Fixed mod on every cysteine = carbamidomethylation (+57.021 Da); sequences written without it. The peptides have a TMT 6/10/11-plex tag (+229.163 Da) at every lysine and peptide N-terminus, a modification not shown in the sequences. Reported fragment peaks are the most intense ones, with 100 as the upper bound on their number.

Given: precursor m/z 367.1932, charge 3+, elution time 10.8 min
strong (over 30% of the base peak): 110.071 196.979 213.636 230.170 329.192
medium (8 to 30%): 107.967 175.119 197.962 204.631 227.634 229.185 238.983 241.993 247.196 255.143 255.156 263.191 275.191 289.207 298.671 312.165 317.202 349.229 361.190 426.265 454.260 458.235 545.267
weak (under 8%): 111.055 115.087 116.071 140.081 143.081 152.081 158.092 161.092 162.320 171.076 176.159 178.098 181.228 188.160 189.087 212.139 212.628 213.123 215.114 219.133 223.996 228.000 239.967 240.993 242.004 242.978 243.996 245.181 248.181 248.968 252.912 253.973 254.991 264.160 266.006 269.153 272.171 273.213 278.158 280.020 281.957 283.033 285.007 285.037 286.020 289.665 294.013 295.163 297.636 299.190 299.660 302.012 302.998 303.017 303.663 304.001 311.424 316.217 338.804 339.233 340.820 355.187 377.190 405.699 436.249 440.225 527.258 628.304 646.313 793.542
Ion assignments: 175.12 (y1 +R) | 272.17 (y2 +P) | 329.19 (y3 +G) | 458.24 (y4 +E) | 545.27 (y5 +S) | 646.31 (y6 +T) | 317.20 (b1 +S) | 454.26 (b2 +H) | 227.63 (b2^2+) | 278.16 (b3^2+ +T) | 158.09 (y1-NH3) | 255.14 (y2-NH3) | 312.17 (y3-NH3) | 440.23 (y4-H2O) | 527.26 (y5-H2O) | 628.30 (y6-H2O) | 436.25 (b2-H2O) | 269.15 (b3-H2O^2+) | 377.19 (b5-H2O^2+) | 405.70 (b6-H2O^2+) | 289.21 (a1) | 426.27 (a2) | 361.19 (prec-H2O^3+) | 110.07 (imm H) | 230.17 (cleaved tag)
ID: SHTSEGPR, very high
Molecular formula: C42[13C]4H75N14[15N]O16
Precursor mass error: -3.9 ppm
Share of listed intensity explained: 44%
Backbone bonds with an ion: 7 of 7
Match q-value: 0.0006
From protein: Protein NDRG1 (Ndrg1, Q62433)
Residues: 344-351
Protein's organism: Mus musculus
Measured neutral mass: 1098.558 Da
Order taken from the database: none

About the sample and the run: The sample is from Mus musculus. Recorded for this sample: material: CD4+ T cell blasts; extract: streptavidin affinity purification; mixed: p110δ-AviTag vs control pull-down, unstimulated vs TCR-stimulated. The protease here was trypsin. Fragmentation by HCD; spectra measured on Q Exactive Plus.